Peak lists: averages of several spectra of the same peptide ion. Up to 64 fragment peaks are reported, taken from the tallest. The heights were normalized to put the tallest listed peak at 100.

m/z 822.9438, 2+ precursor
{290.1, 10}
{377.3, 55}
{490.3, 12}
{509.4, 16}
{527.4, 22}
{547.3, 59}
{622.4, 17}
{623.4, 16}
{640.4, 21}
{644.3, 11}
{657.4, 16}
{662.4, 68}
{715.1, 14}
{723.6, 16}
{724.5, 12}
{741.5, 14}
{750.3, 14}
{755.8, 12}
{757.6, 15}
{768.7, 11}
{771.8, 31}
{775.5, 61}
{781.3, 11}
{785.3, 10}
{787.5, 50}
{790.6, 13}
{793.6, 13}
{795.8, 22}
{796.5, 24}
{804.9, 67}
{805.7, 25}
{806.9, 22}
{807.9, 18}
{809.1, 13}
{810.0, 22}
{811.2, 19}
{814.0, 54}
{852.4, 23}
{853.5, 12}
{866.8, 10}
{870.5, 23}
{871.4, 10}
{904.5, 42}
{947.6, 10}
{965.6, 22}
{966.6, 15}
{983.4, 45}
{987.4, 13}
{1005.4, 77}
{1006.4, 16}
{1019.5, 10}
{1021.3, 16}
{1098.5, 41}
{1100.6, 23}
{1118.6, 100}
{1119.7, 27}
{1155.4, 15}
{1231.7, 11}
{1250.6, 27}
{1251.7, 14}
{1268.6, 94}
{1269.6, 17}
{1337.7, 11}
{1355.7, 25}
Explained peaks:
- y2 +DR, 290.1
- y3 +S, 377.3
- y4 +L, 490.3
- y5 +G, 547.3
- y6 +D, 662.4
- y7 +L, 775.5
- y8 +E, 904.5
- y9 +T, 1005.4
- y10 +L, 1118.6
- y11 +L, 1231.7
- b5, 527.4
- b6 +L, 640.4
- b7 +T, 741.5
- b8 +E, 870.5
- b9 +L, 983.4
- b10 +D, 1098.5
- b12 +GL, 1268.6
- b13 +S, 1355.7
- y6-H2O, 644.3
- y9-H2O, 987.4
- y10-H2O, 1100.6
- b5-H2O, 509.4
- b6-H2O, 622.4
- b8-H2O, 852.4
- b9-H2O, 965.6
- b12-H2O, 1250.6
- b13-H2O, 1337.7
- parent-H2O^2, 814.0
- b8 M+1, 871.4
- y9 M+1, 1006.4
- y10 M+1, 1119.7
- b12 M+1, 1269.6
Peptide: VVNTLLTELDGLSDR (firm, 99%)
Calculated monoisotopic mass: 1643.8730 Da
Share of listed intensity explained: 64%
Bonds covered: 10 of 14
Species: Schizosaccharomyces pombe
Residues whose order the peaks leave open: V1-T4, D14-R15

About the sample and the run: Sample from Schizosaccharomyces pombe. The spectra were recorded with CID fragmentation. MS2 resolution: low (0.5 m/z tolerance).